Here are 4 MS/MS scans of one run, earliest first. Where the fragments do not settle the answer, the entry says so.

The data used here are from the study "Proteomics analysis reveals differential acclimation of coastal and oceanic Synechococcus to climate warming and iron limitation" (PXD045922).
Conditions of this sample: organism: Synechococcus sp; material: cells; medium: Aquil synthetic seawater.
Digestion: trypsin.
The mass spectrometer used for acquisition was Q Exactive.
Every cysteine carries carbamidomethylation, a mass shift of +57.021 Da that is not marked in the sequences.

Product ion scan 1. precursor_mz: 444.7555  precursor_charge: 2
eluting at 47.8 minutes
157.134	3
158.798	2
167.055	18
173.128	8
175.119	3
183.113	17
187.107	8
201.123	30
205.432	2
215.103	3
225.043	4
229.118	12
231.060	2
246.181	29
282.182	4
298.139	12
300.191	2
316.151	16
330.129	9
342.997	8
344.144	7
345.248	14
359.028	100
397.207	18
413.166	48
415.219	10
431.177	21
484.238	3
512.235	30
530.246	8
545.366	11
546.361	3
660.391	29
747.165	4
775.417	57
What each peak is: y2 246.181 | y3 345.248 | y5 545.366 | y6 660.391 | y7 775.417 | b2 229.118 | b3 344.144 | a2 201.123 | a3 316.151 | internal VTV-18 282.182 | internal VTV 300.191 | internal DDV 330.129 | internal DVTV 415.219 | internal DDVT 431.177
Peptide candidates:
1. IDDVTVVK, probability 80%

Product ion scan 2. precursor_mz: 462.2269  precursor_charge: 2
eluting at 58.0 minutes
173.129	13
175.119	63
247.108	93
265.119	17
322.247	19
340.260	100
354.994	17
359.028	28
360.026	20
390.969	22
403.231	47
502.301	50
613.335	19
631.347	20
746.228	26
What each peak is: y1 175.119 | y3 403.231 | y4 502.301 | y5 631.347 | y5-18 613.335 | a2 265.119
Peptide candidates:
1. EYEVLDR, probability 90%

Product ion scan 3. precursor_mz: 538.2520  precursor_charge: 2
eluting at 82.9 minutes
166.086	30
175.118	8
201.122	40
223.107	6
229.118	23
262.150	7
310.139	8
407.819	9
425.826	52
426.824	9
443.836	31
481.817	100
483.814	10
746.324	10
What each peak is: no ion series assigned
Peptide candidates: unassigned

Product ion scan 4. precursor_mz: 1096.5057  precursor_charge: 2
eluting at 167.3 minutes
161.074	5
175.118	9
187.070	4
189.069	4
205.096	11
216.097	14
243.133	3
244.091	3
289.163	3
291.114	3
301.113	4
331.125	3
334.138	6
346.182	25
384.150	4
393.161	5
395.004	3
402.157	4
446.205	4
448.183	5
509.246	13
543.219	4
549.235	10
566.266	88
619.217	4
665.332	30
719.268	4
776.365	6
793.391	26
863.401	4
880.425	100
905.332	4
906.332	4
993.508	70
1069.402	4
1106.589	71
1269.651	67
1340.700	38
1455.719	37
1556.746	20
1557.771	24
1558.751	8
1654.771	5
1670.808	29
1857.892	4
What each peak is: no ion series assigned
Peptide candidates: not identified